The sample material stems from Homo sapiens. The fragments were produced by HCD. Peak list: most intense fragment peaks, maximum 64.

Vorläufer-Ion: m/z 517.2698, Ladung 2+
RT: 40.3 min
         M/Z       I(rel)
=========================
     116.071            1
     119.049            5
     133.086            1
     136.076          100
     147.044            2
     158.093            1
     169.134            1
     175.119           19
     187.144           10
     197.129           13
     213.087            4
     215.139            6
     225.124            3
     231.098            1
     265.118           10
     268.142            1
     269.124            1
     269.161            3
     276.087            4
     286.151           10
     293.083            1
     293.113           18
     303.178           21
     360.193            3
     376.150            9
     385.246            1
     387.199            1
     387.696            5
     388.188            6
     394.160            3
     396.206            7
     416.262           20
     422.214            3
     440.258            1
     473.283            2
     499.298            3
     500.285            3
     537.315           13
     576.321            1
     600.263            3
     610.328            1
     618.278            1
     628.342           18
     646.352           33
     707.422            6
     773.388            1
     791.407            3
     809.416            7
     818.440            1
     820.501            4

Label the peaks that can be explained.
136.08  imm Y
158.09  y1-NH3
175.12  y1
187.14  internal TI-CO
197.13  a2
213.09  internal ET-H2O
215.14  internal TI
225.12  b2
231.10  internal ET
265.12  internal YE-CO
286.15  y2-NH3
293.11  internal YE
303.18  y2
360.19  a3
376.15  internal YET-H2O
388.19  b3
394.16  internal YET
396.21  y6-H2O(2+)
416.26  y3
499.30  y4-H2O
500.29  y4-NH3
600.26  b5-H2O
618.28  b5
628.34  y5-H2O
646.35  y5
791.41  y6-H2O
809.42  y6

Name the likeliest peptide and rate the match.
1. (pyro)-QLYETIQR - 0.99

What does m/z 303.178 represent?
The peak at m/z 303.178 belongs to y2, i.e. the last 2 residues (QR), charge 1+.

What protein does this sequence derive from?
Dynactin subunit 2 (DCTN2, Q13561), residues 311 to 318.

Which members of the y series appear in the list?
y1, y2, y3, y5 and y6.

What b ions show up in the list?
b2, b3 and b5.